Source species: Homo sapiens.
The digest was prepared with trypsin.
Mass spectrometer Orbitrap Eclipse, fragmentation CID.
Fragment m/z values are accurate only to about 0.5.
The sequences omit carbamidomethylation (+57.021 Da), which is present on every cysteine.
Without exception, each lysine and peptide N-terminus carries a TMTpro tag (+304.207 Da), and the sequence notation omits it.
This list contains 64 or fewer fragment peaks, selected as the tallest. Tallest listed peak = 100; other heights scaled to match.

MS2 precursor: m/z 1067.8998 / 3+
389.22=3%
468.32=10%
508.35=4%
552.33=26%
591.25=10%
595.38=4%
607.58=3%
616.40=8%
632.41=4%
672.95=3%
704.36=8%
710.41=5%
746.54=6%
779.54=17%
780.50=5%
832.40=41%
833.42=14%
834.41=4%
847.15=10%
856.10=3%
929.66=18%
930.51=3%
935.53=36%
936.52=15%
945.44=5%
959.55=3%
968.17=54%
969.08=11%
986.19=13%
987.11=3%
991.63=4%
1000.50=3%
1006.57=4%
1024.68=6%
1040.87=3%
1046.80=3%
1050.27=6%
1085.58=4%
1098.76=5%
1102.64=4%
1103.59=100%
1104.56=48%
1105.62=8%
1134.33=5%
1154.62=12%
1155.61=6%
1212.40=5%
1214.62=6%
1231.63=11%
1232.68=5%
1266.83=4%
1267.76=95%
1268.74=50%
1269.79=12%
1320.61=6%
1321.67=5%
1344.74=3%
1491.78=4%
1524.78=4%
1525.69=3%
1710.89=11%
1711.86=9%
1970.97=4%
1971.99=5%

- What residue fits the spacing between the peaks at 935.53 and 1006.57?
  The residue mass of alanine (A) is 71.04, which matches the gap of 71.04.

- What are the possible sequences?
  LLTFPDYLPCSVM[Oxidation]LQPAPQDSGK
Certainty: very strong

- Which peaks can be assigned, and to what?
  468.32	y6^2
508.35	y2
552.33	y8^2
595.38	y3
616.40	y9^2
632.41	b3
672.95	y10^2
710.41	y4
746.54	y11^2
779.54	b4
780.50	b4 M+1
847.15	b12-H2O^2
856.10	b12^2
929.66	b13^2
935.53	y6
936.52	y6 M+1
968.17	y15^2
986.19	b14^2
991.63	b6
1006.57	y7
1024.68	y16^2
1050.27	b15^2
1085.58	y8-H2O
1098.76	b16^2
1103.59	y8
1104.56	y8 M+1
1134.33	b17^2
1154.62	b7
1155.61	b7 M+1
1214.62	y9-NH3
1231.63	y9
1232.68	y9 M+1
1267.76	b8
1268.74	b8 M+1
1344.74	y10
1491.78	y11
1524.78	b10
1525.69	b10 M+1
1710.89	b12
1711.86	b12 M+1
1970.97	b14
1971.99	b14 M+1

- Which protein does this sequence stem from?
  S-arrestin (SAG, P10523), residues 123 to 145.